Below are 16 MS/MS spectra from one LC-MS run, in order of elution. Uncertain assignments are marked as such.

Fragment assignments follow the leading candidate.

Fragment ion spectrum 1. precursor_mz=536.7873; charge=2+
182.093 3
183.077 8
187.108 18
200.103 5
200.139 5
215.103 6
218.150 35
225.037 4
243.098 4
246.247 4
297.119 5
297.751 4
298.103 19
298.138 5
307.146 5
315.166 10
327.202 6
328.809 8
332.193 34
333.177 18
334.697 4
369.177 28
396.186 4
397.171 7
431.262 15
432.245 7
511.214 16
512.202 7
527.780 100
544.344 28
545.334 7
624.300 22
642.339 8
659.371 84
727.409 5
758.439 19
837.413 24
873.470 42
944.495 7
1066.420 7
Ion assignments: y2 (218.150), y3 (332.193), y4 (431.262), y5 (544.344), y6 (659.371), y7 (758.439), y8 (873.470), y9 (944.495), b2 (200.103), y2-H2O (200.139), y3-NH3 (315.166), y6-NH3 (642.339), b2-H2O (182.093), b2-NH3 (183.077), b3-H2O (297.119), b3-NH3 (298.103), b4-H2O (396.186), b4-NH3 (397.171), b5-H2O (511.214), b5-NH3 (512.202), b6-H2O (624.300), b8-H2O (837.413), parent-H2O(2+) (527.780), int DV-CO (187.108), int DV (215.103), int LVN (327.202)
Rank 1: QADVN[+0.9840]LVNAK
Certainty: more likely than not
Other candidates: QADVNLVN[+0.9840]AK (less likely)
Protein's organism: Homo sapiens

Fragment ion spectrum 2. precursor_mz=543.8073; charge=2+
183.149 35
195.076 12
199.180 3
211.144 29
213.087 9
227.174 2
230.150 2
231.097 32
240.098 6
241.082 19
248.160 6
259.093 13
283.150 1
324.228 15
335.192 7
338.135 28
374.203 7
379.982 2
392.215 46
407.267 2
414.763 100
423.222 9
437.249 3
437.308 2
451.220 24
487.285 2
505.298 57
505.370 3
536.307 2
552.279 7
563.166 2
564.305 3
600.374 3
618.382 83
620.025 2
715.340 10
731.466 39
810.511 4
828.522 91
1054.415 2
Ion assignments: y2 (248.160), y3 (335.192), y4 (392.215), y5 (505.298), y6 (618.382), y7 (731.466), y8 (828.522), y8(2+) (414.763), b2 (259.093), y2-H2O (230.150), y4-H2O (374.203), y5-H2O (487.285), y6-H2O (600.374), y8-H2O (810.511), b2-H2O (241.082), b3-H2O (338.135), b4-H2O (451.220), b5-H2O (564.305), a2 (231.097), int PL-CO (183.149), int LL-CO (199.180), int PL (211.144), int LL (227.174), int PLL (324.228)
Rank 1: Q[+0.9840]EPLLIGSTK
Certainty: almost certain
Share of listed intensity explained: 90%; Protein's organism: Homo sapiens

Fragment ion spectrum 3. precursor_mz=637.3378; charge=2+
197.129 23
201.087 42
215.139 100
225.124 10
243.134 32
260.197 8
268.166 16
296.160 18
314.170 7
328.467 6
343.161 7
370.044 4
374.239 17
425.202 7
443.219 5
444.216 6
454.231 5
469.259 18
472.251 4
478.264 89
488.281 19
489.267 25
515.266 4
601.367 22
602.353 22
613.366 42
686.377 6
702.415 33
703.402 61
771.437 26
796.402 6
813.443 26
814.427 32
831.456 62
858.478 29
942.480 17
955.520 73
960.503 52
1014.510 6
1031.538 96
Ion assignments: y2 (260.197), y3 (374.239), y4 (489.267), y5 (602.353), y6 (703.402), y7 (831.456), y8 (960.503), y9 (1031.538), b2 (243.134), b3 (314.170), b4 (443.219), y6-NH3 (686.377), y7-H2O (813.443), y7-NH3 (814.427), y8-H2O (942.480), y9-NH3 (1014.510), b2-H2O (225.124), b3-H2O (296.160), b4-H2O (425.202), a2 (215.139), int AE (201.087), int LN[+0.9840]N (343.161)
Rank 1: ELAEQTLN[+0.9840]NIK
Certainty: highly likely
Other candidates: ELAEQ[+0.9840]TLNNIK (less likely); ELAEQTLNN[+0.9840]IK (less likely)
Share of listed intensity explained: 61%; Protein's organism: Homo sapiens

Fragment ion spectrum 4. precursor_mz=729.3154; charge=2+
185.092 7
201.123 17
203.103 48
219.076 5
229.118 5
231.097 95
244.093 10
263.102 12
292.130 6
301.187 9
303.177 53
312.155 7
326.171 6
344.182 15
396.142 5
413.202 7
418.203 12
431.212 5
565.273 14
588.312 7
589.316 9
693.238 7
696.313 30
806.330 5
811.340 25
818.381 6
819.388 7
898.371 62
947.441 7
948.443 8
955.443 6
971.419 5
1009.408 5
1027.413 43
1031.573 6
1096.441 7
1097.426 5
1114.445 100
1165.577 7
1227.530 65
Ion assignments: y2 (303.177), y3 (418.203), y4 (565.273), y5 (696.313), y6 (811.340), y7 (898.371), y8 (1027.413), y9 (1114.445), y10 (1227.530), b2 (231.097), b3 (344.182), b4 (431.212), y8-H2O (1009.408), y9-H2O (1096.441), y9-NH3 (1097.426), b3-H2O (326.171), b4-H2O (413.202), a2 (203.103), int LS (201.123), int DQ (244.093), int FD (263.102)
Rank 1: TELSQ[+0.9840]SDMFDQR
Certainty: almost certain
Share of listed intensity explained: 84%; Protein's organism: Homo sapiens

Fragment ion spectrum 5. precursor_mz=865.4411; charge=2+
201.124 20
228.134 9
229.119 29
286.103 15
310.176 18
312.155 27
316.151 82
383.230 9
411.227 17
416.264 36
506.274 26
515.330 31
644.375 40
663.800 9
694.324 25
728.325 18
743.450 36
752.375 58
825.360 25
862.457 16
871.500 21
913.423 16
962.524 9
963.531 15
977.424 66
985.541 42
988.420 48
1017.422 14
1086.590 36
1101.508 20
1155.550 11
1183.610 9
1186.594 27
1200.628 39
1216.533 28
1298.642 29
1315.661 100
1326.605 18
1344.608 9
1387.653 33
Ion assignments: y3 (416.264), y4 (515.330), y5 (644.375), y7 (871.500), y8 (985.541), y9 (1086.590), y10 (1200.628), y11 (1315.661), b3 (316.151), y10-NH3 (1183.610), y11-NH3 (1298.642), int N[+0.9840]L-CO (201.124), int QV (228.134), int N[+0.9840]L (229.119)
Rank 1: SN[+0.9840]LVDNTNQVEVLQR
Certainty: almost certain
Share of listed intensity explained: 46%

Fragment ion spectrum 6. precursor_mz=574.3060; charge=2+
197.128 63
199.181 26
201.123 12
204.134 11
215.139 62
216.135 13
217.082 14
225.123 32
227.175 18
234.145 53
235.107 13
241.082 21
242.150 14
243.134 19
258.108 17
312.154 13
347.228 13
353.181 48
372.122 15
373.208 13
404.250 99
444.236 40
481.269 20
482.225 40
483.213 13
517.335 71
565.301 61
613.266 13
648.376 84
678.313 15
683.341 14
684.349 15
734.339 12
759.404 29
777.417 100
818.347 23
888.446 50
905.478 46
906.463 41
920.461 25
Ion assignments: y2 (234.145), y3 (347.228), y4 (404.250), y5 (517.335), y6 (648.376), y7 (777.417), y8 (905.478), b2 (243.134), y2-H2O (216.135), y7-H2O (759.404), y8-NH3 (888.446), y8-H2O(2+) (444.236), b2-H2O (225.123), b3-H2O (353.181), b4-H2O (482.225), b4-NH3 (483.213), b5-H2O (613.266), a2 (215.139), parent-H2O(2+) (565.301), int LS (201.123), int LQ (242.150), int QE (258.108)
Rank 1: Q[+0.9840]LQEMLGLSK
Certainty: highly likely
Share of listed intensity explained: 71%; Protein's organism: Homo sapiens

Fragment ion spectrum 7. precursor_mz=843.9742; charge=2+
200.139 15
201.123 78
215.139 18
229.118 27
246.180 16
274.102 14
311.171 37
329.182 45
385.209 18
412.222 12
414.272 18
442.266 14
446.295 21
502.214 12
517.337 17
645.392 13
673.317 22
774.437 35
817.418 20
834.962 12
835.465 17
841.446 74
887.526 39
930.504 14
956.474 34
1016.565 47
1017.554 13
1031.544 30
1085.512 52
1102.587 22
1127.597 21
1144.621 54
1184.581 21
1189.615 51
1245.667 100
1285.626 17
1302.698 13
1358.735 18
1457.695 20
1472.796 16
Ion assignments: y2 (246.180), y4 (446.295), y5 (517.337), y6 (645.392), y7 (774.437), y8 (887.526), y9 (1016.565), y10 (1144.621), y11 (1245.667), y13 (1472.796), b2 (215.139), b3 (329.182), b4 (442.266), y10-NH3 (1127.597), b3-H2O (311.171), a4 (414.272), parent-H2O(2+) (834.962), int SI (201.123), parent-H2O(2+) iso1 (835.465)
Rank 1: ITNLTQQ[+0.9840]LEQASIVK
Certainty: almost certain
Share of listed intensity explained: 55%; Protein's organism: Homo sapiens
Likely co-fragmented peptide: DIGDTVEDPYTSFVK (2+, m/z 843.40): b2 (229.118), b5 (502.214), y7 (841.446), y8 (956.474), y9 (1085.512), y10 (1184.581), y11 (1285.626)

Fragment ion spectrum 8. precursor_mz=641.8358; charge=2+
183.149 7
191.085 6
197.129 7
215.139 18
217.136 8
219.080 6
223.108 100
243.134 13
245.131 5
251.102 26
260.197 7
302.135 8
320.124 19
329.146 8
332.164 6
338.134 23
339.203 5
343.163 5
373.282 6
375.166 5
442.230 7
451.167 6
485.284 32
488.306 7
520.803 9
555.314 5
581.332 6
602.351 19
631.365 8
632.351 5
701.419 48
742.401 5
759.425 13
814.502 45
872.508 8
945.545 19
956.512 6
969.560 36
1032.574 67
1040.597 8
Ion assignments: y2 (260.197), y3 (373.282), y4 (488.306), y5 (602.351), y6 (701.419), y7 (814.502), y8 (945.545), y9 (1032.574), b2 (251.102), b3 (338.134), b3-H2O (320.124), b4-H2O (451.167), a2 (223.108), int SM-CO (191.085), int MI-CO (217.136), int SM (219.080), int MI (245.131), int VNN[+0.9840] (329.146), int SMI (332.164), int NN[+0.9840]L (343.163), int IVNN[+0.9840] (442.230)
Rank 1: SYSMIVNN[+0.9840]LLK
Certainty: highly likely
Other candidates: SYSMIVN[+0.9840]NLLK (less likely)
Share of listed intensity explained: 68%; Protein's organism: Homo sapiens

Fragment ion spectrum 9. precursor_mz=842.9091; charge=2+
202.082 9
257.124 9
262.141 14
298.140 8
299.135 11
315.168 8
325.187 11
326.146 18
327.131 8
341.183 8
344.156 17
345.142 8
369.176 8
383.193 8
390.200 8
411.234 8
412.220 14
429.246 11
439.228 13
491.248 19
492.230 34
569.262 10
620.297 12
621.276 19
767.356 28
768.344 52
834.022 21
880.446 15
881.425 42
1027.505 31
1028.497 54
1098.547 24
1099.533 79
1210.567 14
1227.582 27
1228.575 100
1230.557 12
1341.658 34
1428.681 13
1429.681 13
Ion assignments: y2 (262.141), y4 (492.230), y5 (621.276), y6 (768.344), y7 (881.425), y8 (1028.497), y9 (1099.533), y10 (1228.575), y11 (1341.658), y12 (1428.681), b3 (257.124), b4 (344.156), y10-H2O (1210.567), b4-H2O (326.146), b4-NH3 (327.131), b5-H2O (439.228), b6-NH3 (569.262), int NS (202.082), int NSL (315.168), int IFE (390.200), int IFET (491.248), y12 iso1 (1429.681)
Rank 1: AANSLEAFIFETQ[+0.9840]DK
Certainty: almost certain
Share of listed intensity explained: 69%; Protein's organism: Homo sapiens

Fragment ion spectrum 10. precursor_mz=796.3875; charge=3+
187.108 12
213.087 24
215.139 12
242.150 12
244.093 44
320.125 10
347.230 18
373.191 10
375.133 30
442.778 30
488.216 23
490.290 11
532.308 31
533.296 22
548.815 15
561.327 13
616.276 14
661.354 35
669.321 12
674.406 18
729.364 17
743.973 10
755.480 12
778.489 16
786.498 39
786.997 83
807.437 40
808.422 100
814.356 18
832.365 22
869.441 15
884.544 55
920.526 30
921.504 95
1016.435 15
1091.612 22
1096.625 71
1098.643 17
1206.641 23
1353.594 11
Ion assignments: y3 (347.230), y5 (532.308), y6 (661.354), y7 (808.422), y8 (921.504), y10 (1091.612), y11 (1206.641), b2 (187.108), b8 (832.365), y16-NH3(2+) (869.441), b8-H2O (814.356), b10-H2O (1016.435), int FDG (320.125)
Rank 1: SVDETTQAMAFDGIIFQ[+0.9840]GQSLK
Certainty: about even
Other candidates: SVDETTQAMAFDGIIFQGQ[+0.9840]SLK (about even)
Protein's organism: Homo sapiens

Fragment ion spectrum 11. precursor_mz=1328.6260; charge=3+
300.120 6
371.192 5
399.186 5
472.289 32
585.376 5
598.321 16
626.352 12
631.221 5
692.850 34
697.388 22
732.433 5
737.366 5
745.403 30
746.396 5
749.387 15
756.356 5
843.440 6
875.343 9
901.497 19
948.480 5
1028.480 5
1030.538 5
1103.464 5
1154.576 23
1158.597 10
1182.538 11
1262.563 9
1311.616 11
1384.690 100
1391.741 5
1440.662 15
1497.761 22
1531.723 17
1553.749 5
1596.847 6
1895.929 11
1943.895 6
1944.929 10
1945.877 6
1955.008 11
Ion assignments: y4 (472.289), y5 (585.376), y6 (745.403), y8 (901.497), y9 (1030.538), y10 (1158.597), y12 (1384.690), y12(2+) (692.850), y13 (1497.761), y13(2+) (749.387), y14 (1596.847), y17(2+) (948.480), b7 (626.352), b8 (697.388), int PSD (300.120), int PSDV (399.186), int PSDSED (631.221)
Rank 1: EVVGGALAPSDSEDPFLDEC[+57.0215]PSDVLPEQEGVC[+57.0215]LPLSR
Certainty: highly likely
Share of listed intensity explained: 62%; Protein's organism: Homo sapiens

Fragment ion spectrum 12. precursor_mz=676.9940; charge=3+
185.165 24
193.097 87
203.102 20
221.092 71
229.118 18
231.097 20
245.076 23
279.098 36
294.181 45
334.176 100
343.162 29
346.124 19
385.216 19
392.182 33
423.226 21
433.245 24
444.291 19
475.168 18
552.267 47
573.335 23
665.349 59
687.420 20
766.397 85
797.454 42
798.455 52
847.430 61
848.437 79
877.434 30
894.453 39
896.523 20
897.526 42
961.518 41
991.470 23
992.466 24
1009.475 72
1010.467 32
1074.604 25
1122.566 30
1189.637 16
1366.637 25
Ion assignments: y2 (294.181), y3 (423.226), y4 (552.267), y5 (665.349), y6 (766.397), y7 (894.453), y8 (1009.475), y9 (1122.566), y11 (1366.637), b2 (221.092), b3 (334.176), b4 (433.245), y7-NH3 (877.434), y8-H2O (991.470), a2 (193.097), int TQ[+0.9840]-CO (203.102), int LD (229.118), int TQ[+0.9840] (231.097), int Q[+0.9840]D (245.076), int TQ[+0.9840]D (346.124), int TQ[+0.9840]DE (475.168), y8-H2O iso1 (992.466)
Rank 1: GYLVTQ[+0.9840]DELDQTLEEFK
Certainty: more likely than not
Other candidates: GYLVTQDELDQTLEEFK with an M+1 precursor (less likely)
Protein's organism: Homo sapiens

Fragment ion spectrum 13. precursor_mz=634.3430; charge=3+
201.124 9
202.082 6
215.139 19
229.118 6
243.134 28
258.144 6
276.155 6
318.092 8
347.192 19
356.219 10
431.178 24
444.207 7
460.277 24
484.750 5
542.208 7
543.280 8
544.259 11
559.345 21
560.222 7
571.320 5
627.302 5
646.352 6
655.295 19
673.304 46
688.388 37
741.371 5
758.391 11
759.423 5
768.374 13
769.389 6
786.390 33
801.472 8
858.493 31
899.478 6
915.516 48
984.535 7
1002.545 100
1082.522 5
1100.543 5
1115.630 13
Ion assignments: y2 (276.155), y3 (347.192), y4 (460.277), y5 (559.345), y6 (688.388), y7 (801.472), y8 (858.493), y9 (915.516), y10 (1002.545), y11 (1115.630), b2 (243.134), b3 (356.219), b6 (673.304), b7 (786.390), b8 (899.478), b11 (1100.543), y2-H2O (258.144), y10-H2O (984.535), b6-H2O (655.295), b7-H2O (768.374), a2 (215.139), a7 (758.391), int LS (201.124), int SGG (202.082), int N[+0.9840]I (229.118), int SDN[+0.9840] (318.092), int LSDN[+0.9840] (431.178)
Rank 1: LELSDN[+0.9840]IISGGLEVLAEK
Certainty: almost certain
Share of listed intensity explained: 87%; Protein's organism: Homo sapiens

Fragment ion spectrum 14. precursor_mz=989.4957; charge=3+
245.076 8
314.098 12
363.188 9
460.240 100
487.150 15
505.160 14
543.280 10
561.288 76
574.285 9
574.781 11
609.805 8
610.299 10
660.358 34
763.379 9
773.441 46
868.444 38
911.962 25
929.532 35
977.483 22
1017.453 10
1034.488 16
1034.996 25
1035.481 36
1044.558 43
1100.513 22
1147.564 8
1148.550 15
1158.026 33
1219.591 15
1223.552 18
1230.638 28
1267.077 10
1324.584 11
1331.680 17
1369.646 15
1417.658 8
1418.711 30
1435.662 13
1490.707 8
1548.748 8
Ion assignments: y3 (363.188), y4 (460.240), y5 (561.288), y6 (660.358), y7 (773.441), y9 (929.532), y10 (1044.558), y11 (1230.638), y12 (1331.680), y13 (1418.711), b11 (1148.550), b12 (1219.591), b14 (1435.662), b15 (1548.748), y5-H2O (543.280), b10-H2O (1017.453), b14-H2O (1417.658)
Rank 1: ILGQ[+0.9840]EGDASYLASEISTWDGVIVTPSEK
Certainty: highly likely
Other candidates: ILGQEGDASYLASEISTWDGVIVTPSEK with an M+1 precursor (less likely)
Share of listed intensity explained: 57%; Protein's organism: Homo sapiens

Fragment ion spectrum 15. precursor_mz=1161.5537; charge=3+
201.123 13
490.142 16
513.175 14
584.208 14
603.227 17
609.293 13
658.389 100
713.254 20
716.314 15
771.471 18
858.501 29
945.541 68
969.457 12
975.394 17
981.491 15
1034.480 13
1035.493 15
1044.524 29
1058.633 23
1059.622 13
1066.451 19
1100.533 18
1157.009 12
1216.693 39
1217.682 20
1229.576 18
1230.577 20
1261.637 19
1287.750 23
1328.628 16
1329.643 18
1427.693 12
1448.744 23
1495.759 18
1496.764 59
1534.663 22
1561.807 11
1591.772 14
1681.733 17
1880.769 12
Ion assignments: y6 (658.389), y7 (771.471), y8 (858.501), y9 (945.541), y10 (1058.633), y12 (1216.693), y13 (1287.750), b4 (490.142), b5 (603.227), b6 (716.314), y21-H2O(2+) (1044.524), int LS (201.123)
Rank 1: [+43.0058]-SDDELLDDFFHDQSTATSQAGTLSSIPTALTR
Certainty: highly likely
Share of listed intensity explained: 44%; Protein's organism: Homo sapiens

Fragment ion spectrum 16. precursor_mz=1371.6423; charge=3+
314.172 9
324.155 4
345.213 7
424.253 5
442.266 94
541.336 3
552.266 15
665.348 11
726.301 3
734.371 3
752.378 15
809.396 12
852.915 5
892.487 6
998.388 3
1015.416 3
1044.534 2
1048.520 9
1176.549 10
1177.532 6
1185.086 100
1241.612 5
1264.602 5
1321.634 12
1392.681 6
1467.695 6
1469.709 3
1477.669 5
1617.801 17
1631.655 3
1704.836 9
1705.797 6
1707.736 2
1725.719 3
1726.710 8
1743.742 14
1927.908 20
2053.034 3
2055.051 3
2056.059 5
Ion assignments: y3 (345.213), y4 (442.266), y5 (541.336), y8 (892.487), y12 (1264.602), y13 (1321.634), y14 (1392.681), y17 (1617.801), y17(2+) (809.396), y18 (1704.836), y18(2+) (852.915), y24(2+) (1185.086), y25(2+) (1241.612), b10 (1015.416), b16 (1743.742), y4-H2O (424.253), b10-NH3 (998.388), b16-H2O (1725.719), b16-NH3 (1726.710), int PPE (324.155), int PPELD (552.266), int PPELDI (665.348)
Rank 1: GQEEGGGWDVEEDLELPPELDISPGAAGGAEDGFFVPPTK with an M+1 precursor
Certainty: highly likely
Share of listed intensity explained: 76%; Protein's organism: Homo sapiens

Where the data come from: Source organism: Homo sapiens. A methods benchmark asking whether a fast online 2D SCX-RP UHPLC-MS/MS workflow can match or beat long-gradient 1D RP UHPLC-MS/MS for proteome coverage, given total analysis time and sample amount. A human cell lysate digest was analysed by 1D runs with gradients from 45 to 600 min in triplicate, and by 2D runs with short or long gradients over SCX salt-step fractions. The sample: run type: fraction series; material: cell lysate tryptic digest; method: 2D SCX-RP UHPLC-MS/MS, long gradients; fraction: SCX 10 mM salt step. Protease: trypsin. Which fragmentation method? HCD.